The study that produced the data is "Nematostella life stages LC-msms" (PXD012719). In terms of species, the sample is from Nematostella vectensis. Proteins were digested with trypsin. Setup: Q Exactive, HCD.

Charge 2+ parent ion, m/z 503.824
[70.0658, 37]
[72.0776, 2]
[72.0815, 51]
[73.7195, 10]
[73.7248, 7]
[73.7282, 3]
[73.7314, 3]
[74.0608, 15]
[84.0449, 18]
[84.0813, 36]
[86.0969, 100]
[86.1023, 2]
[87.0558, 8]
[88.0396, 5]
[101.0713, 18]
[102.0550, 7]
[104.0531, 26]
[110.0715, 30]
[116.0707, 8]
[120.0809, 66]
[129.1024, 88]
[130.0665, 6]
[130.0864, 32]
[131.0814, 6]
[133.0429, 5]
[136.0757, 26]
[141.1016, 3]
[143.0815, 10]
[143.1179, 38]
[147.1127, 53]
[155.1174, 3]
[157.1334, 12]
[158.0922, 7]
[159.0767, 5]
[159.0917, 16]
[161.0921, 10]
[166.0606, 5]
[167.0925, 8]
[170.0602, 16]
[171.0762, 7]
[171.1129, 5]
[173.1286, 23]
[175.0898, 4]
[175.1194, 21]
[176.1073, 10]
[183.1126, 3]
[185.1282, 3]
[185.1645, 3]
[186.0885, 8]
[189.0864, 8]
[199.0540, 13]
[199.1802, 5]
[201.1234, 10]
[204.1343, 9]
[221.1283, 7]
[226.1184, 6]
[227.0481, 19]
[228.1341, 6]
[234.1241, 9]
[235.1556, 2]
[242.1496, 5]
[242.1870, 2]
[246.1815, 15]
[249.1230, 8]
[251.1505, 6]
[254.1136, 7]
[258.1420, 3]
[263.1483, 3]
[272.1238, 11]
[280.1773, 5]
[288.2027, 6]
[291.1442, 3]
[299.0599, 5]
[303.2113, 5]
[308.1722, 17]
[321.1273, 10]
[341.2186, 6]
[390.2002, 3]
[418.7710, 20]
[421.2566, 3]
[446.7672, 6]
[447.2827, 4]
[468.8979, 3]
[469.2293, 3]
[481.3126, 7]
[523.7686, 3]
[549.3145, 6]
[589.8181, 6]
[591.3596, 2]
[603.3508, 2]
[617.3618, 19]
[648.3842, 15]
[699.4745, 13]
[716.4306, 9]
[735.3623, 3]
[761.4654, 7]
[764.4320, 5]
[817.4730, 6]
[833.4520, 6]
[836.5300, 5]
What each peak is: [(147.1127, "y1"), (246.1815, "y2"), (699.4745, "y6"), (836.5300, "y7"), (418.7710, "y7²⁺"), (171.1129, "b1"), (308.1722, "b2"), (421.2566, "b3"), (549.3145, "b4"), (648.3842, "b5"), (761.4654, "b6"), (129.1024, "y1-H2O"), (130.0864, "y1-NH3"), (143.1179, "a1"), (280.1773, "a2"), (341.2186, "int(LQV)"), (72.0815, "imm V"), (84.0449, "imm Q-NH3"), (84.0813, "imm K-NH3"), (86.0969, "imm L/I"), (101.0713, "imm Q"), (110.0715, "imm H")]
Peptide call: [+57.0215]-LHLQVIVK (prob. 85%)
PTMs: carbamidomethylation on the N-terminus
Calculated monoisotopic mass: 1005.6335 Da
Share of listed intensity explained: 46%
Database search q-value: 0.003
Protein match: Vitellogenin (NEMVEDRAFT_v1g205229, A7S177)
Location: 1370-1377
Measured neutral mass: 1005.633 Da